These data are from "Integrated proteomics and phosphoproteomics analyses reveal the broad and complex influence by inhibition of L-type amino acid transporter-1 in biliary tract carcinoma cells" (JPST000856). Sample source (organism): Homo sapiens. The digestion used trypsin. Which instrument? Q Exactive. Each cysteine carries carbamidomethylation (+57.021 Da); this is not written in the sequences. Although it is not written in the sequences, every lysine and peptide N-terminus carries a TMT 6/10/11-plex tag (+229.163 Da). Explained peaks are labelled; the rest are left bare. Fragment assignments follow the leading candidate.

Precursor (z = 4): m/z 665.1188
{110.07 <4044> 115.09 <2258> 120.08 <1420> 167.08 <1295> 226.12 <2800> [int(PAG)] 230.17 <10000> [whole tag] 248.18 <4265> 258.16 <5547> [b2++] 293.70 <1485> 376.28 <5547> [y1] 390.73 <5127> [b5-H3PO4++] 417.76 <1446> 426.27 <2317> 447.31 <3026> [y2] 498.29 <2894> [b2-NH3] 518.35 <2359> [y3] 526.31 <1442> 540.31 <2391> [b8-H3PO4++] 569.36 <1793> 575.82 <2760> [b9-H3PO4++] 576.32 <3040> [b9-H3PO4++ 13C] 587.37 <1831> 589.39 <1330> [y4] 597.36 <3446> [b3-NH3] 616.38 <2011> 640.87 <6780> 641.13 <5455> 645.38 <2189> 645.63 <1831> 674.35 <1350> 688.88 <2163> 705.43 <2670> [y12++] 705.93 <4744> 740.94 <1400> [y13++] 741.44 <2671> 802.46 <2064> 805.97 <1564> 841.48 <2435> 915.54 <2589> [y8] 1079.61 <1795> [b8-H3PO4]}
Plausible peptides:
1. ERVPS[Phospho]VAEAPQLRPAGTAAAK | 0.90
Monoisotopic mass: 2656.4467 Da
Precursor error: -0.2 ppm
Backbone bonds with an ion: 8 of 20
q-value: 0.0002
Source protein: KN motif and ankyrin repeat domain-containing protein 2 (KANK2, Q63ZY3)
Taxon: Homo sapiens
Observed mass: 2656.446 Da